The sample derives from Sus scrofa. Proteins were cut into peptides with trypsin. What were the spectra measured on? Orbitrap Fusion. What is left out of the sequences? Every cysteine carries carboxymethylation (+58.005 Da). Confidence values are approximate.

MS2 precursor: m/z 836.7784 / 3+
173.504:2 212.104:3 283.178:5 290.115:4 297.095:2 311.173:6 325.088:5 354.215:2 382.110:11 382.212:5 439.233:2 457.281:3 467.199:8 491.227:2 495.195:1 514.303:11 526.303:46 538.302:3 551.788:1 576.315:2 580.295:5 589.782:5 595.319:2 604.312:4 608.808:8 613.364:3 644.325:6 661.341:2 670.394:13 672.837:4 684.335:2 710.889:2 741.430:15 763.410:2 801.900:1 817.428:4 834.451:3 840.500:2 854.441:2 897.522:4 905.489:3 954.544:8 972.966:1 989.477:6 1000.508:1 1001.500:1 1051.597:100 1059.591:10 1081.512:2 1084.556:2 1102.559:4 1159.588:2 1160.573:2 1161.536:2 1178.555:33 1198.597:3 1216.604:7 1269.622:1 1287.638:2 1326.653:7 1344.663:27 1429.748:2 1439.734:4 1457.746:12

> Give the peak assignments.
457.281  y5
514.303  y6
670.394  y8
741.430  y9
840.500  y10
897.522  y11
954.544  y12
1051.597  y13
526.303  y13²⁺
491.227  b6
604.312  b7
661.341  b8
817.428  b10
989.477  b12
1102.559  b13
1159.588  b14
1216.604  b15
1287.638  b16
1344.663  b17
1457.746  b18
1084.556  b13-H2O
1198.597  b15-H2O
1269.622  b16-H2O
1326.653  b17-H2O
1439.734  b18-H2O
576.315  a7
1429.748  a18
212.104  int. PGG
311.173  int. PGGV
382.212  int. PGGVA
439.233  int. PGGVAG

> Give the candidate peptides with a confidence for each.
YGAAGALGGVGDLGGAGIPGGVAGVGPAAAK, probability 0.99

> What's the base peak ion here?
Peak at m/z 1051.597, assigned y13: the last 13 residues (PGGVAGVGPAAAK), charge 1+.

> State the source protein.
Elastin (A0A480N1Y7), residues 616 to 646 (other genes whose proteins hold it: 11).

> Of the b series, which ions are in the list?
b6, b7, b8, b10, b12, b13, b14, b15, b16, b17 and b18.

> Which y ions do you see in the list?
y5, y6, y8, y9, y10, y11, y12 and y13.